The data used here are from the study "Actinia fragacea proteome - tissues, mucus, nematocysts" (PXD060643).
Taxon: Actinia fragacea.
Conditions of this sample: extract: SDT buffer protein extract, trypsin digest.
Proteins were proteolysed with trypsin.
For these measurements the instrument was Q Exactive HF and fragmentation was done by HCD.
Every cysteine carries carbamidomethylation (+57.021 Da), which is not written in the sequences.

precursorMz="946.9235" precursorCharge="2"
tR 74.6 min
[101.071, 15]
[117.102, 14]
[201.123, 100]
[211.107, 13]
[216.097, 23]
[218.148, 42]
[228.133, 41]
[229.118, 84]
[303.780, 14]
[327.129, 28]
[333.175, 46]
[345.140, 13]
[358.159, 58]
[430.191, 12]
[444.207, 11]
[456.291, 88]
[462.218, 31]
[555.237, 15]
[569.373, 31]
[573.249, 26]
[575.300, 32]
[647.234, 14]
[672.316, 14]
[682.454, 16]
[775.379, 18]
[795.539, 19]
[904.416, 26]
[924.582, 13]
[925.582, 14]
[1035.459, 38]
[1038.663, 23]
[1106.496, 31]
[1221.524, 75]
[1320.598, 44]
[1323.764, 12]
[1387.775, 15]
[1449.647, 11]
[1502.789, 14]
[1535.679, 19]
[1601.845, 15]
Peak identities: 218.148 [y2 +AK], 333.175 [y3 +N[+0.9840]], 462.218 [y4 +E], 575.300 [y5 +L], 775.379 [y7 +AE], 904.416 [y8 +E], 1035.459 [y9 +M], 1106.496 [y10 +A], 1221.524 [y11 +D], 1320.598 [y12 +V], 1535.679 [y14 +SQ], 229.118 [b2 +DL], 358.159 [b3 +E], 573.249 [b5 +SQ], 672.316 [b6 +V], 444.207 [y4-H2O], 211.107 [b2-H2O], 555.237 [b5-H2O], 201.123 [a2], 216.097 [internal SQ], 228.133 [internal QV], 327.129 [internal ESQ-H2O], 345.140 [internal ESQ], 430.191 [internal SQVD], 101.071 [Imm-Q]
ID: DLESQVDAMEAELEN[+0.9840]AK [confident, 99%]
Modifications: deamidation on N15
Chemical formula: C77H125N19O34S
Mass error: -1.7 ppm
Cleavages seen: 12 of 16
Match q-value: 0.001
Protein match: Tropomyosin-like (LOC116303629, A0A6P8IPS3)
Protein positions: 206-222
Measured neutral mass: 1891.832 Da